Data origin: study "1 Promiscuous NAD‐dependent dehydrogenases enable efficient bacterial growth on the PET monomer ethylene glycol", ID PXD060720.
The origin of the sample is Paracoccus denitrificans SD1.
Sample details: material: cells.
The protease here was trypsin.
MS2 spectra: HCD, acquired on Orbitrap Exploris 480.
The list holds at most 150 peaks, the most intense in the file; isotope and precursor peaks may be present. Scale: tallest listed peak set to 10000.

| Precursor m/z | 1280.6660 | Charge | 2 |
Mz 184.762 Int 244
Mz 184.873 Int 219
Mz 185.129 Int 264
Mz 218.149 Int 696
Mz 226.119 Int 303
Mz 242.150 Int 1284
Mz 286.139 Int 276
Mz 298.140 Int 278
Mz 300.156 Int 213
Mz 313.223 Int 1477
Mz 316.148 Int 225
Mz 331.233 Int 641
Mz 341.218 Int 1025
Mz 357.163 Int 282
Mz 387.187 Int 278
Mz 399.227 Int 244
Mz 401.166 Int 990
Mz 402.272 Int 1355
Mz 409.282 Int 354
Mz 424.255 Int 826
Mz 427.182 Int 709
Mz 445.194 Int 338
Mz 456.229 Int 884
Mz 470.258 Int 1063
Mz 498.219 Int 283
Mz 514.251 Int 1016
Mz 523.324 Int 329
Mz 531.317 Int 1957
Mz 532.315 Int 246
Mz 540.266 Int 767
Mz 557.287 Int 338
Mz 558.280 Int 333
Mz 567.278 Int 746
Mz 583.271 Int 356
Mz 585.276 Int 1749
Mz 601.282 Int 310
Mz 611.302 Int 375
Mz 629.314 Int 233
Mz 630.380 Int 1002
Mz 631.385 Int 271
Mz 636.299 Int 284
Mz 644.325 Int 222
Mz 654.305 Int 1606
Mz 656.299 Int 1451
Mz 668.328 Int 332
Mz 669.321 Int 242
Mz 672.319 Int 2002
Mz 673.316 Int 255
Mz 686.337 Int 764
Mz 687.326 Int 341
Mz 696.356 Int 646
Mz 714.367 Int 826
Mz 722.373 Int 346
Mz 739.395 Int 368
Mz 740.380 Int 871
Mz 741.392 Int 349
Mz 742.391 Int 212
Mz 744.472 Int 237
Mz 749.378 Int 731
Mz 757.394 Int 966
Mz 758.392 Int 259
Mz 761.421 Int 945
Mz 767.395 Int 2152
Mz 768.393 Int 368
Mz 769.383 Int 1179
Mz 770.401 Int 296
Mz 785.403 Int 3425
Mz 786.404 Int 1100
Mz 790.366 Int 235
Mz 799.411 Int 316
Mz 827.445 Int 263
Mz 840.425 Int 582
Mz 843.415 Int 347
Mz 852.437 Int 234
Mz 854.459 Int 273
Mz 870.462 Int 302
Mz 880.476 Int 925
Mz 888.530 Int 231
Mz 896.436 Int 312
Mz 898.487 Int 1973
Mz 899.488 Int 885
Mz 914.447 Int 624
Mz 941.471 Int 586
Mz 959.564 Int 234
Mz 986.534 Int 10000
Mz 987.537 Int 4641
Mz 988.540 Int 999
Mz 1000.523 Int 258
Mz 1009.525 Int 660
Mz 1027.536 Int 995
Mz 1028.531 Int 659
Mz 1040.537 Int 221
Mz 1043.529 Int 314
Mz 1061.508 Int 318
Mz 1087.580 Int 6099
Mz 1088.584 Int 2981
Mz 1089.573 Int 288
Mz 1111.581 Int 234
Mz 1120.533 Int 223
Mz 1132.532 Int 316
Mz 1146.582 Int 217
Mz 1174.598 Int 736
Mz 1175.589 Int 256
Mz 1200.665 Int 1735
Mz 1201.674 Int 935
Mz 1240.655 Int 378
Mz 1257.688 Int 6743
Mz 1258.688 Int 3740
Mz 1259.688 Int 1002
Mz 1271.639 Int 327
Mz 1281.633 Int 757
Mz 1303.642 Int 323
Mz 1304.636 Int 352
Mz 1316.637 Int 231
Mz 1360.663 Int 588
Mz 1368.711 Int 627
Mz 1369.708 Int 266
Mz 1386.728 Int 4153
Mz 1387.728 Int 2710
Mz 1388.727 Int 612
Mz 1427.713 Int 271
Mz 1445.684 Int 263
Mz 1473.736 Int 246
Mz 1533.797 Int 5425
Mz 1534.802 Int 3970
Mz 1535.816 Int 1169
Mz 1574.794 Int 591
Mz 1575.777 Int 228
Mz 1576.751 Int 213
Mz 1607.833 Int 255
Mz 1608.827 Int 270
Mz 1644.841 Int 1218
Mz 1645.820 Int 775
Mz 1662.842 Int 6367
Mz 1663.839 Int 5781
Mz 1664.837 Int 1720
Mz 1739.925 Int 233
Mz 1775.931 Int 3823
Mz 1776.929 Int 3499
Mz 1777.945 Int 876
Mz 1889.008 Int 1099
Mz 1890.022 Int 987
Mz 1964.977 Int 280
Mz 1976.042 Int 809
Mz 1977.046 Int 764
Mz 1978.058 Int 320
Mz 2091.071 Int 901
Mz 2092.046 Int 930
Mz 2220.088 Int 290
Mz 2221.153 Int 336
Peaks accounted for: [(218.149, "y2"), (331.233, "y3"), (402.272, "y4"), (531.317, "y5"), (630.380, "y6"), (761.421, "y7"), (986.534, "y9"), (1087.580, "y10"), (1200.665, "y11"), (1257.688, "y12"), (1386.728, "y13"), (1533.797, "y14"), (767.395, "y14²⁺"), (1662.842, "y15"), (1775.931, "y16"), (1889.008, "y17"), (1976.042, "y18"), (2091.071, "y19"), (185.129, "b2"), (242.150, "b3"), (341.218, "b4"), (470.258, "b5"), (672.319, "b7"), (785.403, "b8"), (898.487, "b9"), (1027.536, "b10"), (1174.598, "b11"), (1303.642, "b12"), (1360.663, "b13"), (1473.736, "b14"), (1574.794, "b15"), (313.223, "y3-H2O"), (1240.655, "y12-NH3"), (1368.711, "y13-H2O"), (1644.841, "y15-H2O"), (1645.820, "y15-NH3"), (567.278, "b6-H2O"), (654.305, "b7-H2O"), (880.476, "b9-H2O"), (1009.525, "b10-H2O"), (644.325, "a7"), (226.119, "internal PQ"), (286.139, "internal GVE"), (298.140, "internal DSL-H2O"), (300.156, "internal EGL"), (316.148, "internal DSL"), (401.166, "internal GVED"), (445.194, "internal EDSL"), (456.229, "internal PQMV"), (532.315, "y5 isotope"), (631.385, "y6 isotope"), (786.404, "b8 isotope"), (899.488, "b9 isotope"), (987.537, "y9 isotope"), (988.540, "y9 2nd isotope"), (1028.531, "b10 isotope"), (1088.584, "y10 isotope"), (1201.674, "y11 isotope"), (1258.688, "y12 isotope"), (1259.688, "y12 2nd isotope"), (1304.636, "b12 isotope"), (1369.708, "y13-H2O isotope"), (1387.728, "y13 isotope"), (1388.727, "y13 2nd isotope"), (1534.802, "y14 isotope"), (1535.816, "y14 2nd isotope"), (1663.839, "y15 isotope"), (1664.837, "y15 2nd isotope"), (1776.929, "y16 isotope"), (1777.945, "y16 2nd isotope"), (1890.022, "y17 isotope"), (1977.046, "y18 isotope"), (1978.058, "y18 2nd isotope")]
Candidates: {"ALGVEDSLIEFEGLTPQMVEALAK": "confident, 99%"}
Intensity explained: 79%
Bonds covered: 20 of 23
Protein: Transcription termination/antitermination protein NusA (nusA, A1B585)
Organism: Paracoccus denitrificans